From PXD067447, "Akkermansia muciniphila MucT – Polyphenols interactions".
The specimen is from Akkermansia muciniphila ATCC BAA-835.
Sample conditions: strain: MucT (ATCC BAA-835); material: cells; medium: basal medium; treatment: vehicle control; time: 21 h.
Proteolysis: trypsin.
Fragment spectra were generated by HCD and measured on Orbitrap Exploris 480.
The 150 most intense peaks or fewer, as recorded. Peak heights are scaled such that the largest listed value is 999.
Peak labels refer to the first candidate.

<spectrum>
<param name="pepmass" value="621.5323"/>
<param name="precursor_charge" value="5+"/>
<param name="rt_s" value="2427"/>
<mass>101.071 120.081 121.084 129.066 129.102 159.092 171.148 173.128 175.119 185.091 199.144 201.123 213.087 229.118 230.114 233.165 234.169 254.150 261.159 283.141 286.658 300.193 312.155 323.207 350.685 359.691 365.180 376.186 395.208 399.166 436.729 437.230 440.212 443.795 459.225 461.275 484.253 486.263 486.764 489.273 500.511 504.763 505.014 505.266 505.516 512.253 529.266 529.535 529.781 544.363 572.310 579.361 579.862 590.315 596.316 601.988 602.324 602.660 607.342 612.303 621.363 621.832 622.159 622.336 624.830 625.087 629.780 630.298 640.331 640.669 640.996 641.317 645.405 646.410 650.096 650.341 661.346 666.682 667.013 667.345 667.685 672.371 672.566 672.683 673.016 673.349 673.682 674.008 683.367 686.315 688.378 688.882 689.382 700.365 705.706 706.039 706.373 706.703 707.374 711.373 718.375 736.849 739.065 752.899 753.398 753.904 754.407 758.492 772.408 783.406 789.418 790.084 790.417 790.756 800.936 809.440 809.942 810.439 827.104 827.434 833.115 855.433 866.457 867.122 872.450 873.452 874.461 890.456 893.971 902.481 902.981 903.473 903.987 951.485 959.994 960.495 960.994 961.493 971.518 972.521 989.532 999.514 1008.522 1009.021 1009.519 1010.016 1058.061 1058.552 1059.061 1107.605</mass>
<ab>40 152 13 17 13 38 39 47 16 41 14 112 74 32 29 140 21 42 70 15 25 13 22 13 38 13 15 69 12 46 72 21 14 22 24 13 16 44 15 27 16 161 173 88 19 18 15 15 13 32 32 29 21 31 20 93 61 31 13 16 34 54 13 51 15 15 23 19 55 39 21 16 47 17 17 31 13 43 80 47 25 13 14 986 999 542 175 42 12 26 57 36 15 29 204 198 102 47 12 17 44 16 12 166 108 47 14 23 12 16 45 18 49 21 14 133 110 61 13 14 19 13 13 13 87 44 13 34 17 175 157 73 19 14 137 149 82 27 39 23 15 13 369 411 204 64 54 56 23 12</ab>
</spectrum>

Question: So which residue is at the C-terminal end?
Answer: Arginine (R).

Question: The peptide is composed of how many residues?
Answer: The peptide has 27 residues.

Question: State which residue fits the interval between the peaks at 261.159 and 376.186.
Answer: Delta = 115.027; match: aspartate (D) (residue mass 115.027).

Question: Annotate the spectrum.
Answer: 175.119 [y1]; 544.363 [y5]; 645.405 [y6]; 323.207 [y6^2]; 758.492 [y7]; 443.795 [y8^2]; 579.361 [y10^2]; 688.378 [y12^2]; 752.899 [y13^2]; 809.440 [y14^2]; 902.481 [y15^2]; 601.988 [y15^3]; 959.994 [y16^2]; 640.331 [y16^3]; 1008.522 [y17^2]; 672.683 [y17^3]; 1058.061 [y18^2]; 705.706 [y18^3]; 772.408 [y20^3]; 872.450 [y23^3]; 261.159 [b2]; 376.186 [b3]; 489.273 [b4]; 590.315 [b5]; 718.375 [b6]; 789.418 [b7]; 890.456 [b8]; 989.532 [b9]; 800.936 [y14-NH3^2]; 893.971 [y15-NH3^2]; 999.514 [y17-H2O^2]; 572.310 [b5-H2O]; 700.365 [b6-H2O]; 971.518 [b9-H2O]; 233.165 [a2]; 461.275 [a4]; 171.148 [VV-CO internal]; 173.128 [TV-CO internal]; 185.091 [PD-CO internal]; 199.144 [VV internal]; 201.123 [TV internal]; 213.087 [PD internal]; 229.118 [LD internal]; 230.114 [TQ internal]; 300.193 [TVV internal]; 312.155 [VPD internal]; 399.166 [PDW internal]; 512.253 [PDWL internal]; 101.071 [imm. Q]; 120.081 [imm. F]; 159.092 [imm. W]; 121.084 [imm. F M+1]; 234.169 [a2 M+1]; 579.862 [y10^2 M+1]; 602.324 [y15^3 M+1]; 602.660 [y15^3 M+2]; 640.669 [y16^3 M+1]; 646.410 [y6 M+1]; 673.016 [y17^3 M+1]; 673.349 [y17^3 M+2]; 673.682 [y17^3 M+3]; 688.882 [y12^2 M+1]; 689.382 [y12^2 M+2]; 706.039 [y18^3 M+1]; 706.373 [y18^3 M+2]; 706.703 [y18^3 M+3]; 753.398 [y13^2 M+1]; 753.904 [y13^2 M+2]; 754.407 [y13^2 M+3]; 809.942 [y14^2 M+1]; 810.439 [y14^2 M+2]; 902.981 [y15^2 M+1]; 960.495 [y16^2 M+1]; 960.994 [y16^2 M+2]; 961.493 [y16^2 M+3]; 972.521 [b9-H2O M+1]; 1009.021 [y17^2 M+1]; 1009.519 [y17^2 M+2]; 1010.016 [y17^2 M+3]

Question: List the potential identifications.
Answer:
1) FLDLTQATVVPDWLECDRDKLTGKIAR (confidence 99%)

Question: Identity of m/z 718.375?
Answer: You are looking at b6 at m/z 718.375, which corresponds to the first 6 residues (FLDLTQ), charge 1+.

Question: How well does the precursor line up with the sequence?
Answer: The m/z should be 621.5307 in theory, so the error is +2.5 ppm.

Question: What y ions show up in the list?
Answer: y1, y5, y6, y7, y8, y10, y12, y13, y14, y15, y16, y17, y18, y20 and y23.